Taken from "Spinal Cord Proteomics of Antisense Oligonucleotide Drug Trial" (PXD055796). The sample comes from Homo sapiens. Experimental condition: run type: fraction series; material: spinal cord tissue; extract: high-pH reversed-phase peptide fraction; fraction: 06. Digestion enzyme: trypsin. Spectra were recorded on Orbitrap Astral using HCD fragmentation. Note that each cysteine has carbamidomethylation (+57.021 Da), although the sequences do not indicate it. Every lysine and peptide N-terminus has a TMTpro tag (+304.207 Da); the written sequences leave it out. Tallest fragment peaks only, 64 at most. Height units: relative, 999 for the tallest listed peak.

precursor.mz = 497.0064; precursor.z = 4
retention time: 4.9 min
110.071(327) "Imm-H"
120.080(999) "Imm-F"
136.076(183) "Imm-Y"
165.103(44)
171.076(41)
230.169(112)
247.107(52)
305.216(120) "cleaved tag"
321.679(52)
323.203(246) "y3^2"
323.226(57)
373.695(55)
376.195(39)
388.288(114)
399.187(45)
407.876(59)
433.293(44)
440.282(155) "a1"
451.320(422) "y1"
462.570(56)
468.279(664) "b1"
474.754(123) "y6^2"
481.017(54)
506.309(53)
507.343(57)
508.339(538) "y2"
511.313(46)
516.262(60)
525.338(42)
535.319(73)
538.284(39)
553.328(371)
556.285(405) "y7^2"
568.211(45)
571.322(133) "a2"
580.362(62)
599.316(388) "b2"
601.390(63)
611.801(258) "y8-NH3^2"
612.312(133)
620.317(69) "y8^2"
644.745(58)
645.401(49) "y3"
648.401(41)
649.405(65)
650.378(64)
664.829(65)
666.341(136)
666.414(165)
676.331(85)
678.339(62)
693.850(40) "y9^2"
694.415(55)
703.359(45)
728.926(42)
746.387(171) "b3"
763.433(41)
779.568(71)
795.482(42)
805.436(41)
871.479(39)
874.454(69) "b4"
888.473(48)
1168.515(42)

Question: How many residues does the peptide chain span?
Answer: Peptide length = 11 residues.

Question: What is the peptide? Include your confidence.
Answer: YMFQYDSTHGK (near certain)

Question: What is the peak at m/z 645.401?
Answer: Ion y3 is the peak at m/z 645.401: the last 3 residues (HGK), charge 1+.

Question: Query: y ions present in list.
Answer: y1, y2, y3, y6, y7, y8 and y9.

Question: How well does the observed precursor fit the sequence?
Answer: Calculated m/z: 497.0075; error: -2.3 ppm.

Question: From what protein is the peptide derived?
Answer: Glyceraldehyde-3-phosphate dehydrogenase (GAPDH, P04406), residues 45 to 55.